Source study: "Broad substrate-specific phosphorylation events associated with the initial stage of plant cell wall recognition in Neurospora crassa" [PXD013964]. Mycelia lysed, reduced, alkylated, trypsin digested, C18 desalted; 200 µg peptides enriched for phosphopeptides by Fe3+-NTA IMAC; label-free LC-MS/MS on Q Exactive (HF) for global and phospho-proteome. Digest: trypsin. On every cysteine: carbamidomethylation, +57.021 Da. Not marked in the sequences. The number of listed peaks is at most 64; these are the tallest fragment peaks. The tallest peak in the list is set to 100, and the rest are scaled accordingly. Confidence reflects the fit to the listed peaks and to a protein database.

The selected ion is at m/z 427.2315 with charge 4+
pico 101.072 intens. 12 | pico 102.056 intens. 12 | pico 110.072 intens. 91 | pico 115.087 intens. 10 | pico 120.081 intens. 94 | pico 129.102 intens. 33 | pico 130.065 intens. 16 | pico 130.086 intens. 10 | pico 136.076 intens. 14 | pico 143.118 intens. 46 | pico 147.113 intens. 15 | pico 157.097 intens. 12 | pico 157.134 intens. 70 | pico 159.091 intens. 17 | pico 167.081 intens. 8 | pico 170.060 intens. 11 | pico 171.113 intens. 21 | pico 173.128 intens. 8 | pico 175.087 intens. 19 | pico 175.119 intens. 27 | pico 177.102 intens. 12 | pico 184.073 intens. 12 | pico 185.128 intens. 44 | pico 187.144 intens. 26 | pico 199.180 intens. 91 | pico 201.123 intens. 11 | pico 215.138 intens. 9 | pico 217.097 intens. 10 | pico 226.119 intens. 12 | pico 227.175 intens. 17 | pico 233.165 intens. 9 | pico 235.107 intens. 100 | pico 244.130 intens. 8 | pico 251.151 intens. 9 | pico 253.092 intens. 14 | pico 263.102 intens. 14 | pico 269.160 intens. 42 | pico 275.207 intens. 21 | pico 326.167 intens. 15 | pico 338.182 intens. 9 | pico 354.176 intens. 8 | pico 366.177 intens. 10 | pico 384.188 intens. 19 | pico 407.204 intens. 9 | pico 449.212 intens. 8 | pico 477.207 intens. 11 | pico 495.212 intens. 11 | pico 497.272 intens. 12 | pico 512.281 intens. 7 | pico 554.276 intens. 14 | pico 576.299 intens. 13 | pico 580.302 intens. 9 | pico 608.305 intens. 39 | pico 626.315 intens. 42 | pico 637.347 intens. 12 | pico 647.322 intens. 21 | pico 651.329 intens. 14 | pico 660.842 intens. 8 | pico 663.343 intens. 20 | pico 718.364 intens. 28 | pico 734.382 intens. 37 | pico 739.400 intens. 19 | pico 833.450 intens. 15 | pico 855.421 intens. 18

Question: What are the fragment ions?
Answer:
101.072 → imm. Q
110.072 → imm. H
136.076 → imm. Y
157.134 → a2
175.119 → y1
185.128 → b2
226.119 → int AAT-H2O
244.130 → int AAT
338.182 → y2
354.176 → int PQQ
497.272 → b5
608.305 → b6-NH3
647.322 → y5
660.842 → y11-NH3 2+
718.364 → y6
855.421 → y7

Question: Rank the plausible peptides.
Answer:
1. ALSPQQLIHAATHYR (99%)

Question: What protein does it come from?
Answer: DIL and Ankyrin domain-containing protein (NCU01817, Q1K534), residues 663 to 677.

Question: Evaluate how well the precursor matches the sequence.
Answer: That is an error of -5.3 ppm, since the calculated m/z is 427.2338.

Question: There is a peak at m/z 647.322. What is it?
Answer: The ion y5 accounts for m/z 647.322: the last 5 residues (ATHYR), charge 1+.

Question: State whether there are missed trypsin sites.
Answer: Zero missed sites.